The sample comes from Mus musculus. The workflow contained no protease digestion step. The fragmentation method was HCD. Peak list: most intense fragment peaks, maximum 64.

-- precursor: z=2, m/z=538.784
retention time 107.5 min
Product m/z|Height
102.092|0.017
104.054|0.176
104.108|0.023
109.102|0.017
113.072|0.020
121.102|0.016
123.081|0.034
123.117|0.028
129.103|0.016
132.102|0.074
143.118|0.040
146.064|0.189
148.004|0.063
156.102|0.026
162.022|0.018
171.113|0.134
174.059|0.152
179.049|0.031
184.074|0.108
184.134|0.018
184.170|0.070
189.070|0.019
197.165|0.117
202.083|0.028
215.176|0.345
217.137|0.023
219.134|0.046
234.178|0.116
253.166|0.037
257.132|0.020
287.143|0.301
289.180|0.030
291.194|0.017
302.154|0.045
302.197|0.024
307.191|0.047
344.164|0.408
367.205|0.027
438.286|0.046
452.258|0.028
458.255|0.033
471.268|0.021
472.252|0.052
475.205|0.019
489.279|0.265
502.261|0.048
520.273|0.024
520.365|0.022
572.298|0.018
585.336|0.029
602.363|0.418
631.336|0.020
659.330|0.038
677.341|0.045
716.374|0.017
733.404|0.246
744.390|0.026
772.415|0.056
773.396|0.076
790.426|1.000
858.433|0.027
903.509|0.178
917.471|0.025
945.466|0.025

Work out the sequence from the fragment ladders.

The 2+ precursor at m/z 538.784 corresponds to a neutral mass of 1075.553 Da.

Beginning at water plus a proton (19.018), read the y ions from the C-terminus:
y1 132.102: +113.084 = L/I
y2 219.134: +87.032 = S
y4 489.279: +270.145 = possibly N + R
y5 602.363: +113.084 = L/I
y6 733.404: +131.041 = M
y7 790.426: +57.022 = G
y8 903.509: +113.083 = L/I
Whole peptide (MH+) minus the last y ion: 173.05 = M with the terminal +42.01

For the b series, read from the N-terminus and start from a proton (1.007):
b1 174.059: +173.052 = M with the terminal +42.01
b2 287.143: +113.084 = L/I
b3 344.164: +57.021 = G
b4 475.205: +131.041 = M
b6 744.390: +269.185 = possibly L/I + R
b7 858.433: +114.043 = N
b8 945.466: +87.033 = S
Difference between MH+ less water and the last b ion: 113.08 = L/I

Given the precursor mass, the b ion at 744.390 and the y ion at 489.279 break bonds that are 156.10 apart: R

The match is the peptide (ac)-MLGMIRNSL. Its calculated mass is 1075.552 Da. Caveat: nothing in these steps tells L from I.

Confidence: secure
Fragment matches:
104.054 immonium M
132.102 y1
143.118 int(LG-CO)
146.064 a1
171.113 int(LG)
174.059 b1
184.074 int(NS-H2O)
189.070 int(GM)
202.083 int(NS)
219.134 y2
287.143 b2
302.154 int(LGM)
344.164 b3
367.205 y6++
452.258 y8++
458.255 int(GMIR)
471.268 y4-H2O
472.252 y4-NH3
475.205 b4
489.279 y4
585.336 y5-NH3
602.363 y5
716.374 y6-NH3
733.404 y6
744.390 b6
772.415 y7-H2O
773.396 y7-NH3
790.426 y7
858.433 b7
903.509 y8
917.471 a8
945.466 b8